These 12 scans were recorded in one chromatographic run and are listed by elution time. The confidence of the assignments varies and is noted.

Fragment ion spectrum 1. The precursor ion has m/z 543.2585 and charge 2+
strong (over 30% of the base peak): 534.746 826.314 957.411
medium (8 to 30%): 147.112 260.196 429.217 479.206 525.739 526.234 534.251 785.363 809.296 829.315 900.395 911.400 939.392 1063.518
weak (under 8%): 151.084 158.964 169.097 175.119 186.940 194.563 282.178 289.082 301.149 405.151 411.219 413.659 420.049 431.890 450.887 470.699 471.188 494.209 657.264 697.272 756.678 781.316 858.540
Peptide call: KGDSSAEELK with a sodium ion in place of a proton (+21.982 Da) (unlocalised) - probable, 90%
Fragment assignments: y9 957.411, parent-NH3++ 534.746, b8 826.314, b9 939.392, y7 785.363, parent-H2O++ 534.251, y2 260.196, y1 147.112, b8-NH3 809.296, a9 911.400, y8 900.395, y9++ 479.206, b3 301.149, y9-NH3++ 470.699, b8++ 413.659, y3 411.219, b8-NH3++ 405.151, b2-NH3 169.097

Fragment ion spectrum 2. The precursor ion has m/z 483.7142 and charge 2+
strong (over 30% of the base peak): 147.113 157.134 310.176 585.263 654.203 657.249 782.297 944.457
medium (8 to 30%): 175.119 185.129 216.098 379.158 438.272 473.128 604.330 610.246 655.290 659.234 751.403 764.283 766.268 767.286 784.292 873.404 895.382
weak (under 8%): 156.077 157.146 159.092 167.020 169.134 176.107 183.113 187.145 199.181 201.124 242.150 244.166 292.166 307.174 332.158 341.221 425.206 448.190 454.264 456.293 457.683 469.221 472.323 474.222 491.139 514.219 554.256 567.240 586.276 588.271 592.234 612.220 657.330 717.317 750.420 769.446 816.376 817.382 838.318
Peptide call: ALGDYDYK plus a sodium ion in place of a proton (+21.982 Da), site not determined - probable, 90%
Source protein: Protein phosphatase 1B (Ppm1b, P35815)
Fragment assignments: b6 657.249, y6 782.297, a2 157.134, y2 310.176, y1 147.113, y7 895.382, b4 379.158, b2 185.129, y6-H2O 764.283, internal-GD[+21.9819]YD 473.128, y3 425.206, y2-H2O 292.166, y4 588.271, b3 242.150, y7++ 448.190

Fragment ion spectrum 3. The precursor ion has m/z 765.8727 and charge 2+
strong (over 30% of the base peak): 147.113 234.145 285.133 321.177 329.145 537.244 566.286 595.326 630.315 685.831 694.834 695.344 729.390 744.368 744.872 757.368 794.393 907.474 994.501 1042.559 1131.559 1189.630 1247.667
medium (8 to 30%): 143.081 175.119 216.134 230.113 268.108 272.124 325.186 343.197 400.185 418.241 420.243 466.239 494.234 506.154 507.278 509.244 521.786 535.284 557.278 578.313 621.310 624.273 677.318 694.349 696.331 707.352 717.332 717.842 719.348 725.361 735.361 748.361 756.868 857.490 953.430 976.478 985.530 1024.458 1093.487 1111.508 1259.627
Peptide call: [+43.0058]-VEGAHSLSEASVSSK - probable, 90%
Explained intensity: 53%; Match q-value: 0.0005; Source protein: ubiquitinyl hydrolase 1 (Otud4, A0ABK0LA32)
Fragment assignments: y10 994.501, y3 321.177, y11++ 566.286, y8 794.393, b3 329.145, y13++ 630.315, y14-H2O++ 685.831, y11 1131.559, parent-NH3++ 757.368, y2 234.145, y9 907.474, y14++ 694.834, y1 147.113, b5 537.244, y11-H2O++ 557.278, y6 578.313, b1 143.081, b6 624.273, b11-H2O 1093.487, b10 1024.458, b11 1111.508, parent-H2O++ 756.868, y7 707.352, b2 272.124, y5 507.278, y13 1259.627, y4 420.243, b9 953.430, b7-H2O 719.348, b4 400.185, y2-H2O 216.134, a5 509.244, y13-H2O++ 621.310

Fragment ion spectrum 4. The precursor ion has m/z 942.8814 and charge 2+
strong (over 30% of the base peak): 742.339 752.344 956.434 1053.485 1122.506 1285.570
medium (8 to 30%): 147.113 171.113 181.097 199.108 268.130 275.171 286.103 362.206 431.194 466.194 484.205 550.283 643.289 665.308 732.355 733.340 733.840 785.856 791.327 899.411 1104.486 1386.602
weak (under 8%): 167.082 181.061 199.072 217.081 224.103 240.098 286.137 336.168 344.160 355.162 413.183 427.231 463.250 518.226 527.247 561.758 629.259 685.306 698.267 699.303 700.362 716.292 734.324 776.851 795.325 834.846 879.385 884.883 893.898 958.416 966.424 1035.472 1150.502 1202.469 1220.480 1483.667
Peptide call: ESSPTYS[+79.9663]PGFSDSTSGAK - confident, 99%
Explained intensity: 78%; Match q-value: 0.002; Source protein: Microtubule-associated protein 1B (Map1b, P15205)
Fragment assignments: y11 1053.485, y15-H3PO4++ 742.339, y12-H3PO4 1122.506, y13-H3PO4 1285.570, y8 752.344, y10 956.434, y15++ 791.327, y13-H3PO4++ 643.289, y6 550.283, internal-PT 199.108, y9 899.411, y16-H3PO4++ 785.856, internal-PT-CO 171.113, y4 362.206, y7 665.308, b5-H2O 484.205, internal-PT-H2O 181.097, y3 275.171, y14-H3PO4 1386.602, internal-SPT-H2O 268.130, b3-H2O 286.103, y1 147.113, y15-H3PO4 1483.667, y12 1220.480, y12-H3PO4++ 561.758, y11-H2O 1035.472, y5 463.250, y11++ 527.247, y12-H2O 1202.469, b2-H2O 199.072, b2 217.081, y16++ 834.846, y8-H2O 734.324, parent-H3PO4++ 893.898, internal-SPT 286.137

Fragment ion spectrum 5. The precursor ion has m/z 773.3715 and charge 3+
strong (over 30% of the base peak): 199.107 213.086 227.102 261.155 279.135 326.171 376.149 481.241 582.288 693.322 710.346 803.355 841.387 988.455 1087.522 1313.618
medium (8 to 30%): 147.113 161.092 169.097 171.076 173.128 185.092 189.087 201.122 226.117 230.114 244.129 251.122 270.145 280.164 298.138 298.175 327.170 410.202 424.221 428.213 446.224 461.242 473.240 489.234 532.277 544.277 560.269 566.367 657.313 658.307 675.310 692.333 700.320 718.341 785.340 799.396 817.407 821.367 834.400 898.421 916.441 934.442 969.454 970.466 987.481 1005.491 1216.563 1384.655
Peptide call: STVGTPDYIAPEVFMQTGYNK - confident, 99%
Explained intensity: 80%; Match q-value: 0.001; Termini: one end was not made by the enzyme
Fragment assignments: y8 988.455, internal-PE 227.102, y11 1313.618, y7 841.387, y5 582.288, internal-PDY 376.149, internal-PEV 326.171, y6 710.346, y6-NH3 693.322, internal-PD 213.086, y4 481.241, y9 1087.522, internal-TP 199.107, y2 261.155, b8-H2O 803.355, y12 1384.655, y11++ 657.313, internal-PDYIA 560.269, b3-H2O 270.145, internal-PDYI 489.234, y10 1216.563, b2 189.087, b8 821.367, b7 658.307, b9-H2O 916.441, y1 147.113, y6-H2O 692.333, b2-H2O 171.076, y3 424.221, b5-H2O 428.213, a2 161.092, b5 446.224, internal-PEVF 473.240, internal-TV 201.122, internal-APE 298.138, y2-NH3 244.129, b4-H2O 327.170, internal-QT 230.114, b10 1005.491, b9 934.442, internal-TV-CO 173.128, internal-AP 169.097, internal-PD-CO 185.092

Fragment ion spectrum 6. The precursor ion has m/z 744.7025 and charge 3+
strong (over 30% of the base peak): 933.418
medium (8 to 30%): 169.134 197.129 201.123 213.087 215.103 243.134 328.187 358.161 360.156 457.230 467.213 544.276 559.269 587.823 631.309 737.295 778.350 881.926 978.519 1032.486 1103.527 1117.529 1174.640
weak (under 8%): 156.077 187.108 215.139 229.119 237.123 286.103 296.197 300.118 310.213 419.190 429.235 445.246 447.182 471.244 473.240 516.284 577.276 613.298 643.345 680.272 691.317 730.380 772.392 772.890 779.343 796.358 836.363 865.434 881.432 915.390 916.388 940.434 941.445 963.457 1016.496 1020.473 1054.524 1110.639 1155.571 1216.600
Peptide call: SVTFSPDLGPIPPEGLGDYNR via the M+1 peak - possible, 55%; alternatively something else - possible, 45%
Fragment assignments: y10++ 559.269, y10 1117.529, y9 1020.473, b2 187.108, y18-H2O++ 963.457

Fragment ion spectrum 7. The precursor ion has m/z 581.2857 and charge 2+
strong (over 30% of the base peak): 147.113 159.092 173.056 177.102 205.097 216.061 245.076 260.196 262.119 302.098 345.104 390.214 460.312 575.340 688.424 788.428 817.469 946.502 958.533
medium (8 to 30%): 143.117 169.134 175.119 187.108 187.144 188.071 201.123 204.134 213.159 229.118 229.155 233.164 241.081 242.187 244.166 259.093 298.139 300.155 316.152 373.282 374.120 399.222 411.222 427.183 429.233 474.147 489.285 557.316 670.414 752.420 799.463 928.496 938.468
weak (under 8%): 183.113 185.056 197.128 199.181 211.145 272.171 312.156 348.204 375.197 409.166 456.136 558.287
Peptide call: [+43.0058]-GDEELDSLIK - probable, 90%
Explained intensity: 42%; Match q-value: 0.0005
Fragment assignments: y6 688.424, y5 575.340, y7 817.469, y1 147.113, b2 216.061, y4 460.312, y2 260.196, b3 345.104, y8 946.502, internal-LDS-H2O 298.139, b4 474.147, internal-LDSL 429.233, internal-LDS 316.152, internal-DEE 374.120, y7-H2O 799.463, y3 373.282, y8-H2O 928.496, y6-H2O 670.414, y2-H2O 242.187, b4-H2O 456.136

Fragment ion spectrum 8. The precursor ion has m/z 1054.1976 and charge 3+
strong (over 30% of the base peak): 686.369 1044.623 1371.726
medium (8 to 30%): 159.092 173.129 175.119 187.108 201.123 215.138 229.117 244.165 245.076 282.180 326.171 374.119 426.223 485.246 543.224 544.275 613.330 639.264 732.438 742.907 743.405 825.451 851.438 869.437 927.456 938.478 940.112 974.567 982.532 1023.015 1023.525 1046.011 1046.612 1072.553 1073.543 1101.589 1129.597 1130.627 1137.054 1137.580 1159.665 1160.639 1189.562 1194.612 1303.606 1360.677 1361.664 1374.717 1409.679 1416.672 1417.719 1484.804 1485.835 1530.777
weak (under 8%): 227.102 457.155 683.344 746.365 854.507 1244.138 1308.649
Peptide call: VSIDEETLEVGDCVSVIPDDPSKPLYLAR via the M+1 peak - probable, 90%
Explained intensity: 44%; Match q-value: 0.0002; Source protein: DNA (cytosine-5)-methyltransferase 1 (Dnmt1, Q9Z330)
Fragment assignments: y12 1371.726, y9 1044.623, y12++ 686.369, y6 732.438, y13 1484.804, y19++ iso1 1023.525, y10 1159.665, b8-H2O 869.437, b2 187.108, y19++ 1023.015, y28++ 1530.777, y1 175.119, internal-DEE 374.119, y20++ 1072.553, y13++ iso1 743.405, b3-H2O 282.180, y13++ 742.907, internal-IPD 326.171, y24++ 1308.649, y23++ 1244.138

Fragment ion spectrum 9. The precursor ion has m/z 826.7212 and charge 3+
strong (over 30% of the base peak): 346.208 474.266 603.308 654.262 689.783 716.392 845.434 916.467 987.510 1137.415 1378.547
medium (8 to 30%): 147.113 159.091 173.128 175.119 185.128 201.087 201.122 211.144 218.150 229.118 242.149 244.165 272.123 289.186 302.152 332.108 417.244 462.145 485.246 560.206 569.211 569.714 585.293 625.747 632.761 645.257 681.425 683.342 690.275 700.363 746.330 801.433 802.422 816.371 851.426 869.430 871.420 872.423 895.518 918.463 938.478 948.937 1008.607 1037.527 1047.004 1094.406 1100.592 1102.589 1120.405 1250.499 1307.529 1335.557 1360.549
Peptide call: not identified

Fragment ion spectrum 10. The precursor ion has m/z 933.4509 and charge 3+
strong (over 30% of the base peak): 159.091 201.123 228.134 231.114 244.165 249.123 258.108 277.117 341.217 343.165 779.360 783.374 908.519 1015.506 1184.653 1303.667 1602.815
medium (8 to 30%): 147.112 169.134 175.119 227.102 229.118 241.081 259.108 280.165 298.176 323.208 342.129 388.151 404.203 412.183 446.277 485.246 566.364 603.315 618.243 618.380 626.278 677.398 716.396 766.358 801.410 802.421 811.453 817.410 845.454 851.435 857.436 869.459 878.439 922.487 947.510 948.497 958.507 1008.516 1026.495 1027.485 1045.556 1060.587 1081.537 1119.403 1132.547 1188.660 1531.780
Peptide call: EFEETMDALQADIDQLEAEKTELK via the M+2 peak - probable, 90%
Explained intensity: 25%; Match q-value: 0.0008
Fragment assignments: a2 249.123, y14 1602.815, y11 1303.667, b2 277.117, y18++ 1015.506, y8 947.510, y13 1531.780, b3-H2O 388.151, y16++ 922.487, y1 147.112, b2-H2O 259.108, y15-NH3++ 857.436, y9 1060.587, y5 618.380, b5-H2O 618.243

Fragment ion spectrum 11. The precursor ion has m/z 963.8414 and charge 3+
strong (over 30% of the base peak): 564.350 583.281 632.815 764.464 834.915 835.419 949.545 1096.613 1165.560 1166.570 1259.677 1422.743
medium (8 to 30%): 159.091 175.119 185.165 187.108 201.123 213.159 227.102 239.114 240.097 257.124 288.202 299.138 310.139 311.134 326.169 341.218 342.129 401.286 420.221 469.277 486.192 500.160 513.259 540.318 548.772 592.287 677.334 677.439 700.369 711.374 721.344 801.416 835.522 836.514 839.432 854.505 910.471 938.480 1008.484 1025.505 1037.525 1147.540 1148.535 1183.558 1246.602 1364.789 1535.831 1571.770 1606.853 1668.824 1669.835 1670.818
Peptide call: LVQQAGNQADASVALYYFNASLYLLR via the M+1 peak - confident, 99%
Explained intensity: 56%; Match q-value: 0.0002; Source protein: Myb-binding protein 1A (Mybbp1a, O35821)
Fragment assignments: y10 1259.677, y9 1096.613, y11 1422.743, y8 949.545, y6 764.464, y21-NH3++ 1166.570, b12-H2O 1165.560, y4 564.350, b5 540.318, y1 175.119, y13 1606.853, y12 1535.831, b3 341.218, y3 401.286, b12 1183.558, b10-NH3 1008.484, internal-QQ 257.124, y5 677.439, y2 288.202, b8 839.432, b10 1025.505, b7 711.374, b4 469.277, b2 213.159, a2 185.165, b9 910.471, internal-SL 201.123, internal-SV 187.108

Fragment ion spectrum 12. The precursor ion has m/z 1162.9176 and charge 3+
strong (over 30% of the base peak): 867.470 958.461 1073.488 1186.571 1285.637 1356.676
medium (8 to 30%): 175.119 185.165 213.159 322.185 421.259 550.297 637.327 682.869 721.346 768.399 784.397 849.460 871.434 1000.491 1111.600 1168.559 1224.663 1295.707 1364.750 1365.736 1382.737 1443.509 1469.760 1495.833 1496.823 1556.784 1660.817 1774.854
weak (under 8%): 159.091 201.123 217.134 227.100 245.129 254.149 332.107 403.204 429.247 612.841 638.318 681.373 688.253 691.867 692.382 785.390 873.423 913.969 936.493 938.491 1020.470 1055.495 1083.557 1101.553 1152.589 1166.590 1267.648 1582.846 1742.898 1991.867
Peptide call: LVFSPHSVPFLASLSEDCSLAVLDSSFSEVFR via the M+1 peak - confident, 99%
Explained intensity: 86%; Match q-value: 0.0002; Source protein: Methylosome protein WDR77 (Wdr77, Q4QR85)
Fragment assignments: y10 1186.571, y9 1073.488, y12 1356.676, y8 958.461, y11 1285.637, b8 867.470, y7 871.434, y5 637.327, b8-H2O 849.460, b12 1295.707, y6 784.397, b10 1111.600, y2 322.185, b13-H2O++ 682.869, y3 421.259, y1 175.119, b11 1224.663, b13-H2O 1364.750, y4 550.297, y14 1556.784, y10-H2O 1168.559, y13 1469.760, b13 1382.737, b2 213.159, b14 iso1 1496.823, a2 185.165, b7 768.399, b14 1495.833, y16 1774.854, internal-SL 201.123, b11++ 612.841, b15 1582.846, y9-H2O 1055.495, y11-H2O 1267.648, internal-PF 245.129, b4-H2O 429.247, b13++ 691.867, b17++ 913.969, internal-PF-CO 217.134, b6 681.373, internal-SED 332.107

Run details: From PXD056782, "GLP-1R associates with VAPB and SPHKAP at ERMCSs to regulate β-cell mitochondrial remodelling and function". The specimen is from Rattus norvegicus. Anti-FLAG bead pull-down of SNAP/FLAG-hGLP-1R from INS-1 832/3 lysates; on-bead trypsin digestion in 1 M urea, C18 desalting; nano-LC on 75 cm C18 column, 90 min gradient; Q Exactive positive-mode DDA top-12 HCD. Conditions of this sample: material: beta cell line (insulinoma cells); extract: anti-FLAG co-immunoprecipitate, on-bead tryptic digest. Cleaved with trypsin. Fragmentation was carried out by HCD, with Q Exactive as the instrument.